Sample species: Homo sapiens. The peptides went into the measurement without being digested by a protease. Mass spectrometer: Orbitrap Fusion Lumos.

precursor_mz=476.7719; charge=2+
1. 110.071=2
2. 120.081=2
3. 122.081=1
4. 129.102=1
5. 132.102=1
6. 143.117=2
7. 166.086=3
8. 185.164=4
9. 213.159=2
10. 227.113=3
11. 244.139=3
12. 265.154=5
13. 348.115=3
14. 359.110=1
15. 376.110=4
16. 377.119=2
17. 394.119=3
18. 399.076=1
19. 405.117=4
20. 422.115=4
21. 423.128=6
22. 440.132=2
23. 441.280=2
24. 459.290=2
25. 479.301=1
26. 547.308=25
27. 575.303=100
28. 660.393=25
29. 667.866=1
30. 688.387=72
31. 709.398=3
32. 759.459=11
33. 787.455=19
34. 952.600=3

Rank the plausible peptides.
SRPPHLVF
ID confidence: 0.95

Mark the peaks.
110.071: Imm-H, 120.081: Imm-F, 166.086: y1, 185.164: LV-CO internal, 213.159: LV internal, 227.113: b2-NH3, 244.139: b2, 265.154: y2, 547.308: a5, 575.303: b5, 660.393: a6, 688.387: b6, 709.398: y6, 759.459: a7, 787.455: b7

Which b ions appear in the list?
b2, b5, b6 and b7.